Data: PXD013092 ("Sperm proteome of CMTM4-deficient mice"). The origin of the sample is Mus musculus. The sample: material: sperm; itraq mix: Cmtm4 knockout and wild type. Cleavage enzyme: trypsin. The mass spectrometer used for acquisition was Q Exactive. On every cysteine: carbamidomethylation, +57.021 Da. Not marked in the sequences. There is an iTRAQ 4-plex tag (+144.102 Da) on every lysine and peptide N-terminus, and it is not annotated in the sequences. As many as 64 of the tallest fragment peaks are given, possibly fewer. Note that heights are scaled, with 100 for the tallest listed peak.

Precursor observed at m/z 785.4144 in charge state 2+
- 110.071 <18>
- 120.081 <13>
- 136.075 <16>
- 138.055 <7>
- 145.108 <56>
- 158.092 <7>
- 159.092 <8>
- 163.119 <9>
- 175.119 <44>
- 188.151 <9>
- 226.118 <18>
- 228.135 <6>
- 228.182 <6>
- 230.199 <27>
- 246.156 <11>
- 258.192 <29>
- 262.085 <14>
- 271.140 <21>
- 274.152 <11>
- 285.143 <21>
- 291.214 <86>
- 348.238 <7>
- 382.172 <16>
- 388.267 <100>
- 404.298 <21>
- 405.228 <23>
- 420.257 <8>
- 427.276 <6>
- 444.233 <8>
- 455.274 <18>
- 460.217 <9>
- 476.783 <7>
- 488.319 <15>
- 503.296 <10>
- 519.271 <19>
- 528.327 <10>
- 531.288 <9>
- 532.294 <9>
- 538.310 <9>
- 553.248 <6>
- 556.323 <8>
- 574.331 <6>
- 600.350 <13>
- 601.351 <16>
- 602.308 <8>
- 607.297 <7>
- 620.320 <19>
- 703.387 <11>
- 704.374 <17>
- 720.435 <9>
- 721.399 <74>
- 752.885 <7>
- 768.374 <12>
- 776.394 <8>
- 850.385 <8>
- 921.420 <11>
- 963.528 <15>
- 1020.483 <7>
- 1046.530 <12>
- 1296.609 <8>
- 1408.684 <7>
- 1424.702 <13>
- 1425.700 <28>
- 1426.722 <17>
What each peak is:
175.119	y1
720.435	y6
963.528	y8
444.233	b3
607.297	b4
850.385	b6
921.420	b7
1020.483	b8
158.092	y1-NH3
188.151	a1
136.075	imm Y
145.108	cleaved tag
Peptide matches:
#1 ANNYNEAVYLVR (confidence 90%)
Modifications: only the fixed ones
Precursor error: +4.7 ppm
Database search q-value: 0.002
Measured neutral mass: 1568.814 Da